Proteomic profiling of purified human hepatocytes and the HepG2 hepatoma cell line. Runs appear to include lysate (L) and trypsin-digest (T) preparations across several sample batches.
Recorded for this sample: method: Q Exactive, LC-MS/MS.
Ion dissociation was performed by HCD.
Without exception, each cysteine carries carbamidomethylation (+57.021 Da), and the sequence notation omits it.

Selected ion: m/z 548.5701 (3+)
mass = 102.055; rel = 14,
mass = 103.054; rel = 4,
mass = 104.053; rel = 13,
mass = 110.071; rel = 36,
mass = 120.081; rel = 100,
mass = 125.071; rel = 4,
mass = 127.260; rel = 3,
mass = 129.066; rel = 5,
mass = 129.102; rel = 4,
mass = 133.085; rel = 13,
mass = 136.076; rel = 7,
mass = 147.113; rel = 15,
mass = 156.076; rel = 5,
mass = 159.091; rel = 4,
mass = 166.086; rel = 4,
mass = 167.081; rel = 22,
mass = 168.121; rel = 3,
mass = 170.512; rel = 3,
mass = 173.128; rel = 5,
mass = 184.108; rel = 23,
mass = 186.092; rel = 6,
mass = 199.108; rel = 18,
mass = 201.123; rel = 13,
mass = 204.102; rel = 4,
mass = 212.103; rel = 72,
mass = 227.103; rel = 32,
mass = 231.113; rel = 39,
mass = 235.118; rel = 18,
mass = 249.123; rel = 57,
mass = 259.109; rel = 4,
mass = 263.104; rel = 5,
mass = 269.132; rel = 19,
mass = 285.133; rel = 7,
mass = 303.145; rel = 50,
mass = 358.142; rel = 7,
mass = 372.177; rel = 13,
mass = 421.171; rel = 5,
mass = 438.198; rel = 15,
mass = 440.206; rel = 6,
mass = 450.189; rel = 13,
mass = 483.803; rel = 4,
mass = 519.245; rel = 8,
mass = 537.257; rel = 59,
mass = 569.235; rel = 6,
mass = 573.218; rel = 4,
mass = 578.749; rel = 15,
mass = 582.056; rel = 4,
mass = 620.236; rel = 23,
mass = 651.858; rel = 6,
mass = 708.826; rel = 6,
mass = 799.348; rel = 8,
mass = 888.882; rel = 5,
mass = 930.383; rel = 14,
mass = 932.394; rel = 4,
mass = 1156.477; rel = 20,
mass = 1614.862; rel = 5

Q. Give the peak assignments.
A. 166.09 -> y1 +F, 303.15 -> y2 +H, 440.21 -> y3 +H, 537.26 -> y4 +P, 269.13 -> y4^2, 799.35 -> y6 +FD, 930.38 -> y7 +M, 1156.48 -> y9 +PE, 578.75 -> y9^2, 285.13 -> y2-H2O, 519.25 -> y4-H2O, 259.11 -> b2-H2O, 102.06 -> a1, 249.12 -> a2, 184.11 -> internal PN-CO, 199.11 -> internal PE-CO, 212.10 -> internal PN, 227.10 -> internal PE, 235.12 -> internal PH, 263.10 -> internal FD, 358.14 -> internal PEM, 372.18 -> internal PHH, 438.20 -> internal PNPE, 569.24 -> internal PNPEM, 620.24 -> internal PEMFD, 104.05 -> imm M, 110.07 -> imm H, 120.08 -> imm F

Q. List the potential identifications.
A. EFPNPEMFDPHHF [very strong]

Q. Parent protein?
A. Cytochrome P450 2C9 (CYP2C9, P11712), residues 400 to 412.

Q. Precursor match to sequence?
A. Theory gives m/z 548.5698; the error is then +0.6 ppm.